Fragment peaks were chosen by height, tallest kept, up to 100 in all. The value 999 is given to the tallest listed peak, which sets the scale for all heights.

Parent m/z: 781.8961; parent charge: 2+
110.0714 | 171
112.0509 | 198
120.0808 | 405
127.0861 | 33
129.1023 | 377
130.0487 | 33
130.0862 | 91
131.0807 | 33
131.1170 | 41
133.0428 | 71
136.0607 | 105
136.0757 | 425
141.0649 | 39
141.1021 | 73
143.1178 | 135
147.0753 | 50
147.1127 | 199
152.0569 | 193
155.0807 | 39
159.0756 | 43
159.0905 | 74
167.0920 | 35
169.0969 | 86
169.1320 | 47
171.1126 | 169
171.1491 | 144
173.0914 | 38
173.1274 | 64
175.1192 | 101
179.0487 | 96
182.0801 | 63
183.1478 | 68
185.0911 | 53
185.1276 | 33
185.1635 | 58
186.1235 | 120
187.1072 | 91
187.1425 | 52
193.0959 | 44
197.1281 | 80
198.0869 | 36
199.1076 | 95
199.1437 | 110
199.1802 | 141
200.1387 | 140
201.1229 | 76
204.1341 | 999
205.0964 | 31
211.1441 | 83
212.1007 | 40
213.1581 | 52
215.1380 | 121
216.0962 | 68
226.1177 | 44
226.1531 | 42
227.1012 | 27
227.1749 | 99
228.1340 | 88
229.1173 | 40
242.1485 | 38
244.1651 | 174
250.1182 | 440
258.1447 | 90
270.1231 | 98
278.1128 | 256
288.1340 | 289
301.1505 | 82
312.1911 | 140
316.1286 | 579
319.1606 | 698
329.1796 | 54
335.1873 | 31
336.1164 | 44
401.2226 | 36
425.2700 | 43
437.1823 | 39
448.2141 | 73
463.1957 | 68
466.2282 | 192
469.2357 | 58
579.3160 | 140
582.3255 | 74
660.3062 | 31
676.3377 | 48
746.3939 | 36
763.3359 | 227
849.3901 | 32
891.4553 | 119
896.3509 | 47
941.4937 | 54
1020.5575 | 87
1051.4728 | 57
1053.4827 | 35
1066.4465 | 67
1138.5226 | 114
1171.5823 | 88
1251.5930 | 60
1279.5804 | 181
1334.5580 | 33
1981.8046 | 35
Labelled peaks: 120.0808 is F immonium | 129.1023 is y1-H2O | 130.0862 is y1-NH3 | 133.0428 is C(cam) immonium | 147.1127 is y1 | 171.1126 is a2 | 199.1076 is b2 | 312.1911 is b3 | 335.1873 is y3 | 425.2700 is b4 | 579.3160 is y5 | 891.4553 is y8 | 1051.4728 is y9 | 1138.5226 is y10 | 1251.5930 is y11
Peptide matches:
1. TPLLSC[Carbamidomethyl]PSQPFTSK, highly likely
Modified residues: carbamidomethylation on C6
Molecular formula: C69H111N17O22S
Calculated mass: 1561.7810 Da
Matched intensity: 18%
Bonds covered: 8 of 13
Source protein: ER degradation-enhancing alpha-mannosidase-like protein 2 (Edem2, Q8BJT9)
Protein positions: 552-565
Species: Mus musculus
Observed mass: 1561.778 Da

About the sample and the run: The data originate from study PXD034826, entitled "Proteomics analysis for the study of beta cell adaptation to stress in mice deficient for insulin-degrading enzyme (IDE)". Biological source: Mus musculus. Recorded for this sample: strain: NOD; material: pancreatic islets. Proteins were proteolysed with trypsin. The measurements were made on timsTOF. Processing: isotope clusters collapsed and converted to charge 1; other peaks left as measured.